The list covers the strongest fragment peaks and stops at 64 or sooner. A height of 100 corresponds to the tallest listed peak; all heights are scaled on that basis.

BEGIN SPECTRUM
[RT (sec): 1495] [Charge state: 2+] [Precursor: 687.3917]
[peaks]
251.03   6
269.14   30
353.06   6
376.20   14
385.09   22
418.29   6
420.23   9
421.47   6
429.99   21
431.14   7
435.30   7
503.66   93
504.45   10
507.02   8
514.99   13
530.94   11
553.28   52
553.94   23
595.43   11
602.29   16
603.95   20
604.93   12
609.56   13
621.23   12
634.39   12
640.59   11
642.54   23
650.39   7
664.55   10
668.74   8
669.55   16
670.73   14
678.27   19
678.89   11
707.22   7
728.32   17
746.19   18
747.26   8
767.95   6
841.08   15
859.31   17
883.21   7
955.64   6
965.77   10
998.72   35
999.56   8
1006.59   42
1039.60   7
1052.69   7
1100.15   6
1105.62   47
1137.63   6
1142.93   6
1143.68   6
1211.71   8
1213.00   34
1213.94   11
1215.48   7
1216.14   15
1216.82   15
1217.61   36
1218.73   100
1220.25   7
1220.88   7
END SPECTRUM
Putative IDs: {"(itraq8)-APEGSIFVLH": 0.99}
Modifications: an iTRAQ 8-plex tag on the N-terminus
Theoretical neutral mass: 1372.7658 Da
Mass error: +2.2 ppm
Bond coverage: 5 of 9
Observed mass: 1372.769 Da
Peptide ends: one end was not made by the enzyme
Order taken from the database: P2-E3, G4-F7
Identified fragments: {"y2": 269.14, "b1": 376.20, "b3": 602.29, "prec-H2O²⁺": 678.27, "b5-H2O": 728.32, "y9": 998.72, "y9 M+1": 999.56, "b7": 1006.59, "b8": 1105.62, "b9": 1218.73}

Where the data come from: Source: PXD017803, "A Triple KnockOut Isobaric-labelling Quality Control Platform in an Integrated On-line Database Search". The material is from Saccharomyces cerevisiae. Yeast digests labelled with TMTpro following the SL-TMT protocol; analysed on Orbitrap Fusion/Fusion Lumos by real-time search SPS-MS3 or high-resolution MS2. The sample was digested using trypsin. MS/MS fragmentation: CID. Expect fragment mass errors of up to 0.5 m/z.